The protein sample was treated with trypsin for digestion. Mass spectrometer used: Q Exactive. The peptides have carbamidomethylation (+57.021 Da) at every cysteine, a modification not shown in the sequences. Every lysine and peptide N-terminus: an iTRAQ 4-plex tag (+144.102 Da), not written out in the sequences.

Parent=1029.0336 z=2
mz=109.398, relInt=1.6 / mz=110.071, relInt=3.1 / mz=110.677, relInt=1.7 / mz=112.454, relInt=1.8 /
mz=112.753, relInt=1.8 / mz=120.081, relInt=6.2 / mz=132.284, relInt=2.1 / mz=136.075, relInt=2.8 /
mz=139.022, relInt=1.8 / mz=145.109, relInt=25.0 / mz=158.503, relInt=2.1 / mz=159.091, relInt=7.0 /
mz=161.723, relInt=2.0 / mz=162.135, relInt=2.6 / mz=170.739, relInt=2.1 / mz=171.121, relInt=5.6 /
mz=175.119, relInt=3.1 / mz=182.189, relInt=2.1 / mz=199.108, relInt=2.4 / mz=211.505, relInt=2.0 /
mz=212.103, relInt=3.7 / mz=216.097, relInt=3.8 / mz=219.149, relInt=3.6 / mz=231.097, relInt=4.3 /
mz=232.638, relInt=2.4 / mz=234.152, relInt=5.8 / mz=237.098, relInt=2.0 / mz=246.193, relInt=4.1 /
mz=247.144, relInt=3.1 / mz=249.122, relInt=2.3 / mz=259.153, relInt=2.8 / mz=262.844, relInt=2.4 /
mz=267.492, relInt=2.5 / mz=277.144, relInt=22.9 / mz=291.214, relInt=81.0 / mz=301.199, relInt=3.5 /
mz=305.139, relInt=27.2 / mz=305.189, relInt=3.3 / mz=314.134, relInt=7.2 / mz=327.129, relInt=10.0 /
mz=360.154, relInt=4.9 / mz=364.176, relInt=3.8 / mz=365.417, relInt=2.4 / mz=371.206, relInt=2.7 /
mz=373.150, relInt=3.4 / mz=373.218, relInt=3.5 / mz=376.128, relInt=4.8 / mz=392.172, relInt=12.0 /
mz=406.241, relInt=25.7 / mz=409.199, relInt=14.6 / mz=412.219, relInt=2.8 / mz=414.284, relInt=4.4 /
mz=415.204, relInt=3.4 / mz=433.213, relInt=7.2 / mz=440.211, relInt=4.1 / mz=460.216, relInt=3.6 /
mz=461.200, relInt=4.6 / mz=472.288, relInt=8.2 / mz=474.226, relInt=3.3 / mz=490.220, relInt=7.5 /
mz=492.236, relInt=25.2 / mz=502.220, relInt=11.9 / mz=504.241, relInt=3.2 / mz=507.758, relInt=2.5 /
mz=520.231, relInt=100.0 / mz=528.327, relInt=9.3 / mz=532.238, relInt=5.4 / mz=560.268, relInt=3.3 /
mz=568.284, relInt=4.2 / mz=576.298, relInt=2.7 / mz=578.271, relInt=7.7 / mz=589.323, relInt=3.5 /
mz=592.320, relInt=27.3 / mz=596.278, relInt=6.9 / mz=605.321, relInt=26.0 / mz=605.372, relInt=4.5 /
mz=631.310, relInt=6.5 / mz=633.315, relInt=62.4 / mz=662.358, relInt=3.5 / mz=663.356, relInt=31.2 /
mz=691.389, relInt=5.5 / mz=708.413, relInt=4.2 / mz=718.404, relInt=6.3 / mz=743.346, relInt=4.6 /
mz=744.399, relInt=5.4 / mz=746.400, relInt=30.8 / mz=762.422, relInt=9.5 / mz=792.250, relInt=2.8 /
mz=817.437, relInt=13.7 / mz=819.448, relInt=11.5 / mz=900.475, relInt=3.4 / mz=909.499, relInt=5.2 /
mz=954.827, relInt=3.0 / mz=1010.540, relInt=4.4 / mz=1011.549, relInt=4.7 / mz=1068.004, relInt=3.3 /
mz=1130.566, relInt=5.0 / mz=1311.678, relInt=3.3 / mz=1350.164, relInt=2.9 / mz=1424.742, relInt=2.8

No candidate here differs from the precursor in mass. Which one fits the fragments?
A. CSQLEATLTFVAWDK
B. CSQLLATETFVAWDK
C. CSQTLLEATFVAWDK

Choice B (CSQLLATETFVAWDK). Matched b and y ions: 12 for A, 15 for B and 11 for C.

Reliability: near certain
Matched peaks:
immonium F 120.081
intact tag 145.109
immonium W 159.091
internal SQ 216.097
internal FV-CO 219.149
internal TE 231.097
internal FV 247.144
internal TF 249.122
a1 277.144
y1 291.214
b1 305.139
a2 364.176
internal AWD 373.150
b2 392.172
y2 406.241
a3 492.236
b3-H2O 502.220
b3 520.231
y3 592.320
a4 605.321
b4 633.315
y4 663.356
a5 718.404
b5 746.400
y5 762.422
b6 817.437
b7-H2O 900.475
y6 909.499
y7 1010.540
y7+i 1011.549
b9-H2O 1130.566
y10 1311.678
y11 1424.742